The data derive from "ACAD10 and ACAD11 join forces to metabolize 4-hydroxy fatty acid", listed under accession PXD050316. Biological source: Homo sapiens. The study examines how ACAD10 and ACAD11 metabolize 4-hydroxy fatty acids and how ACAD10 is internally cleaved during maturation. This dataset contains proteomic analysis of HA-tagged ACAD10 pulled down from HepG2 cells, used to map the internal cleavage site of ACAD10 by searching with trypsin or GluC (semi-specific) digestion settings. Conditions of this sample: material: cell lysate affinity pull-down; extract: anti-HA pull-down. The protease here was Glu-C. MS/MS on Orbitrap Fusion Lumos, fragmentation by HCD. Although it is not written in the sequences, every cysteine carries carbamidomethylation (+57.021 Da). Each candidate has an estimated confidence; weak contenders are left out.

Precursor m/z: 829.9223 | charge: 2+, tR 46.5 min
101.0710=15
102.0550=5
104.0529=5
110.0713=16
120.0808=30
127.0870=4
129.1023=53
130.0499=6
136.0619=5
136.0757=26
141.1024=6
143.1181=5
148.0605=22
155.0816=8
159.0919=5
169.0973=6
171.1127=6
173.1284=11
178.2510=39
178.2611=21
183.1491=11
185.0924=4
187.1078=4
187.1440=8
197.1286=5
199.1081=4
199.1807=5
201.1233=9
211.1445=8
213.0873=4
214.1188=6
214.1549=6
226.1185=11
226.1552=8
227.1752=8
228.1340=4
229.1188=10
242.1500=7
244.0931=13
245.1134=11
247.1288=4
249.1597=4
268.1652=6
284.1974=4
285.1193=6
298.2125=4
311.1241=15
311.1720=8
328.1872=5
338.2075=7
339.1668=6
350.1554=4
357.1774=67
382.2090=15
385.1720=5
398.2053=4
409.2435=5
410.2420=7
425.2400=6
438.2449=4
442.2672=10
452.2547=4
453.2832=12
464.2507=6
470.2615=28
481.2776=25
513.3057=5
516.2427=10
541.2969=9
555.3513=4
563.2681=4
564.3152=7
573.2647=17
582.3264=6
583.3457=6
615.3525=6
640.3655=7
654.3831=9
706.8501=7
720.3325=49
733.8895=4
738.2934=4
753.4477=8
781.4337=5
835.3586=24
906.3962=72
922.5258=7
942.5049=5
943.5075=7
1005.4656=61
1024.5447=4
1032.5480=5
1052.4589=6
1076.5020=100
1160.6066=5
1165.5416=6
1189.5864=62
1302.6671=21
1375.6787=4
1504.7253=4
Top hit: LDQLLAVADFGPRDE
Estimated confidence: 99%
Not ruled out: none close
Calculated monoisotopic mass: 1657.8312 Da | Matched intensity: 57% | Cleavages seen: 11 of 14 | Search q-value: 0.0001 | Source protein: Putative ribosome-binding factor A, mitochondrial (RBFA, Q8N0V3) | Protein positions: 193-207 | Stretches of unproven order: L1-D2, P12-D14
Explained peaks: 148.06 is y_1, 516.24 is y_4, 573.26 is y_5, 720.33 is y_6, 835.36 is y_7, 906.40 is y_8, 1005.47 is y_9, 1076.50 is y_10, 1189.59 is y_11, 1302.67 is y_12, 229.12 is b_2, 357.18 is b_3, 470.26 is b_4, 583.35 is b_5, 654.38 is b_6, 753.45 is b_7, 130.05 is y_1-H2O, 339.17 is b_3-H2O, 452.25 is b_4-H2O, 201.12 is a_2, 442.27 is a_4, 555.35 is a_5, 127.09 is GP-CO internal, 143.12 is AV-CO internal, 155.08 is GP internal, 171.11 is AV internal, 199.18 is LL-CO internal, 214.15 is QL-CO internal, 227.18 is LL internal, 242.15 is QL internal, 244.09 is DQ internal, 284.20 is LAV internal, 298.21 is LLA internal, 101.07 is imm(Q), 102.06 is imm(E), 120.08 is imm(F)